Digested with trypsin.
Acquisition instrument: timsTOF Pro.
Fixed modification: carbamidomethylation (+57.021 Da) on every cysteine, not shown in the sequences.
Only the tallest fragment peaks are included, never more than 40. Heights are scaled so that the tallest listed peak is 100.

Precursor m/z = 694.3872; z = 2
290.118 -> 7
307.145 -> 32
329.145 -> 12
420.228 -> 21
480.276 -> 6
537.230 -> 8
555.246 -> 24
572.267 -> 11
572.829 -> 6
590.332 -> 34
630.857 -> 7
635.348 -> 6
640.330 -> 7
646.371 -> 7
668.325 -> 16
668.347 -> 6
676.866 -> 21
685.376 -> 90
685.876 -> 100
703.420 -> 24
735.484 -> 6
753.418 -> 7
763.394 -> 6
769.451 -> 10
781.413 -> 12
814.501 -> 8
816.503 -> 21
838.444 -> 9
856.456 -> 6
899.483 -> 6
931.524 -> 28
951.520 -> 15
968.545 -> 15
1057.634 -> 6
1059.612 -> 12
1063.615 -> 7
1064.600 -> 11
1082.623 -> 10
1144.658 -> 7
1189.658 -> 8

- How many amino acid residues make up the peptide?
  Its length is 12 residues.

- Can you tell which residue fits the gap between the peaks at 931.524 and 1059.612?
  The separation is 128.088, consistent with lysine (K) at residue mass 128.095.

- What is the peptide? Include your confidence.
  QAEKDLIGLICK, 99%

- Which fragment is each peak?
  290.118 is y2-NH3 | 307.145 is y2 | 329.145 is b3 | 420.228 is y3 | 555.246 is b5-NH3 | 572.267 is b5 | 590.332 is y5 | 668.325 is b6-NH3 | 685.376 is parent-H2O++ | 685.876 is parent-NH3++ | 703.420 is y6 | 781.413 is b7-NH3 | 816.503 is y7 | 838.444 is b8-NH3 | 931.524 is y8 | 951.520 is b9-NH3 | 968.545 is b9 | 1059.612 is y9 | 1063.615 is b10-H2O | 1064.600 is b10-NH3

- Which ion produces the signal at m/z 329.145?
  The signal at m/z 329.145 is annotated b3: the first 3 residues (QAE), charge 1+.

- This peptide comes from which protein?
  Saposin A-type domain-containing protein (JYZ213_LOCUS23163, A0A819EQP3, Adineta steineri), residues 221 to 232; number of other genes with the same peptide: 4.

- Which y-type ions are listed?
  y2, y3, y5, y6, y7, y8 and y9.